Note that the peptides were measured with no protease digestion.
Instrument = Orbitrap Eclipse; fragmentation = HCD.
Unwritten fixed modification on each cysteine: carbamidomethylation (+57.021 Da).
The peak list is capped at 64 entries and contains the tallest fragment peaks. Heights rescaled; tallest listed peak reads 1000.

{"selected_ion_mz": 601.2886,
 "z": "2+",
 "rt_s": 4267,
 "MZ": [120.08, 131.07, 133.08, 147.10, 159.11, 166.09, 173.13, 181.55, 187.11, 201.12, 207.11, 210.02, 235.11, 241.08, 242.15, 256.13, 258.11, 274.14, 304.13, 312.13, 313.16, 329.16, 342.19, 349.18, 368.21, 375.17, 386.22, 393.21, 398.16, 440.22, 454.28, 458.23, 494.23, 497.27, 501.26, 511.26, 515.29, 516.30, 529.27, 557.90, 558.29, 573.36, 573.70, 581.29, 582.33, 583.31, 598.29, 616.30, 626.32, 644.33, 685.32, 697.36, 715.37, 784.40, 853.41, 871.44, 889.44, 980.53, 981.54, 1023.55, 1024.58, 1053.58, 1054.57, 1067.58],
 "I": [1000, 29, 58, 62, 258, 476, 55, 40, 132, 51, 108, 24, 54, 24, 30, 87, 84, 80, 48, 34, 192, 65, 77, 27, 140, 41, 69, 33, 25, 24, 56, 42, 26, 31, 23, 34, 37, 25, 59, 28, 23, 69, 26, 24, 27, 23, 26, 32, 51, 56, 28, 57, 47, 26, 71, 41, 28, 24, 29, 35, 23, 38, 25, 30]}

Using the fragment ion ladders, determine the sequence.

The precursor appears at m/z 601.2886 with charge 2+; its neutral mass is 1200.563 Da.

We read the b series from the N-terminus, starting from a proton (1.007):
b2 187.11: +186.10 = a gap consistent with S + V
b3 274.14: +87.03 = S
b5 515.29: +241.15 = a gap consistent with L/I + Q
b6 644.33: +129.04 = E
b7 715.37: +71.04 = A
b9 889.44: +174.07 = a gap consistent with S + S
MH+ - H2O - last b ion: 294.12 = a gap consistent with F + F, or F + M(+15.99), or M + Y

Result: {186.10}S{241.15}EA{174.07}{294.12}, incomplete where a mass is shown.

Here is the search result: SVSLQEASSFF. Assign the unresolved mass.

186.10 = SV (calculated 186.100)
241.15 = LQ (calculated 241.143)
174.07 = SS (calculated 174.064)
294.12 = FF (calculated 294.137)
Calculated mass 1200.566 Da; observed 1200.563 Da.

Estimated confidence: 99%
What each peak is: 120.08 = imm. F | 166.09 = y1 | 159.11 = a2 | 313.16 = y2 | 187.11 = b2 | 207.11 = internal SF-CO | 256.13 = b3-H2O | 258.11 = internal QE | 274.14 = b3 | 697.36 = b7-H2O | 644.33 = b6 | 173.13 = internal SL-CO | 235.11 = internal SF | 626.32 = b6-H2O | 201.12 = internal SL | 715.37 = b7 | 515.29 = b5 | 497.27 = b5-H2O | 242.15 = internal LQ | 889.44 = b9 | 784.40 = b8-H2O